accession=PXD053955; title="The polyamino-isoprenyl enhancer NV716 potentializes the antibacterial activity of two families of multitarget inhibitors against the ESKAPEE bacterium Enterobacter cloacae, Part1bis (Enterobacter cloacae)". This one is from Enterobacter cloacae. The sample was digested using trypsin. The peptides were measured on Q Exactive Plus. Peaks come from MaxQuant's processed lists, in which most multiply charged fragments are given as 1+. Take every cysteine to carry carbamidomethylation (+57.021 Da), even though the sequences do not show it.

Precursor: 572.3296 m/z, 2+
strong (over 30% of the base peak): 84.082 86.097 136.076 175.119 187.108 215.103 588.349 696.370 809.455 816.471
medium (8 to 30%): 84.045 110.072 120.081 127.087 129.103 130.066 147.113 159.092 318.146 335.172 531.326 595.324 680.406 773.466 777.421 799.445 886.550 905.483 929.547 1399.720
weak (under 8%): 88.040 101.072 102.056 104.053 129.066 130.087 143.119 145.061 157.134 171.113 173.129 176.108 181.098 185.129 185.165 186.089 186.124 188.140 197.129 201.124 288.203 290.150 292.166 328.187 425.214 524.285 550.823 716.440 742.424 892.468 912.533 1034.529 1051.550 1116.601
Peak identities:
- y1, 175.12
- y2, 288.20
- y5, 531.33
- y6, 588.35
- y8, 816.47
- y9, 929.55
- b2, 215.10
- b3, 328.19
- y7-NH3, 742.42
- y8-NH3, 799.45
- y9-NH3, 912.53
- b6-H2O, 595.32
- a1, 88.04
- a2, 187.11
- immonium L/I, 86.10
Peptide call: DVIGK[+43.0058]GGSVIR (prob. 0.80) or none of these (prob. 0.20)
Precursor neutral mass: 1142.645 Da